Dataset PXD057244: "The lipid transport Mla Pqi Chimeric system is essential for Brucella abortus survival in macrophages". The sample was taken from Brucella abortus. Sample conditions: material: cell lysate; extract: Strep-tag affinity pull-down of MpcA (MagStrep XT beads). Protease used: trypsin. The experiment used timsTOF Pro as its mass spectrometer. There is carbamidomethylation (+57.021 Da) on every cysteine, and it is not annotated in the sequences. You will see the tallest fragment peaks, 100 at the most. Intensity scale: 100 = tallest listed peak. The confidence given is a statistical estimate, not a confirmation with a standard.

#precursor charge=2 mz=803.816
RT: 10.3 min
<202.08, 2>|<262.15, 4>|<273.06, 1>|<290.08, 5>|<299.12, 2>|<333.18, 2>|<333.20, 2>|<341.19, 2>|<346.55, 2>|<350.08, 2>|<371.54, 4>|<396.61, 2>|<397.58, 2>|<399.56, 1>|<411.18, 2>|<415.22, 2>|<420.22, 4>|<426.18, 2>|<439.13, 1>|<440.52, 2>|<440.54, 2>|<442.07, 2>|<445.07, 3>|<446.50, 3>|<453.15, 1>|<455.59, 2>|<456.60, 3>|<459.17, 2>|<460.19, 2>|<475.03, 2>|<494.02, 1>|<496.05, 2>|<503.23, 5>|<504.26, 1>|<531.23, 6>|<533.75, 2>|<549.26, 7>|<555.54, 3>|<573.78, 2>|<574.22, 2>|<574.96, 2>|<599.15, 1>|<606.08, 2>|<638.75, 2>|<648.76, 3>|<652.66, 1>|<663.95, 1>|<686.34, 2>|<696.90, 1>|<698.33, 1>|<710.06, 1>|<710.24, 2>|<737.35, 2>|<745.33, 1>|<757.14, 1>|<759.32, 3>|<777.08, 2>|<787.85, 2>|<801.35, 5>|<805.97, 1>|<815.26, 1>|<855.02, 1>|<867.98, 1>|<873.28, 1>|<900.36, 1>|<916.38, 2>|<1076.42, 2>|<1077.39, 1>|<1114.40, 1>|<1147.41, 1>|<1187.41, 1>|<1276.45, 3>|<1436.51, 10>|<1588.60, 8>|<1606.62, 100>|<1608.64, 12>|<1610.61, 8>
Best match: GICEACDDHESASR, 99%
Chemical formula: C60H95N21O27S2 | Share of listed intensity explained: 52% | Bond coverage: 11 of 13 | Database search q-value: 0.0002 | Protein: Transcriptional regulator, Fur family (BruAb2_1062, Q576J8) | Measured neutral mass: 1605.617 Da
Interpreted peaks: 1606.62 [parent] | 1436.51 [y_12] | 549.26 [y_5] | 531.23 [b_5] | 801.35 [y_7] | 420.22 [y_4] | 262.15 [y_2] | 916.38 [y_8] | 460.19 [b_4] | 686.34 [y_6] | 710.24 [y_12-NH3^2] | 638.75 [y_11^2] | 574.22 [y_10^2] | 1076.42 [y_9] | 333.18 [y_3] | 1187.41 [b_10]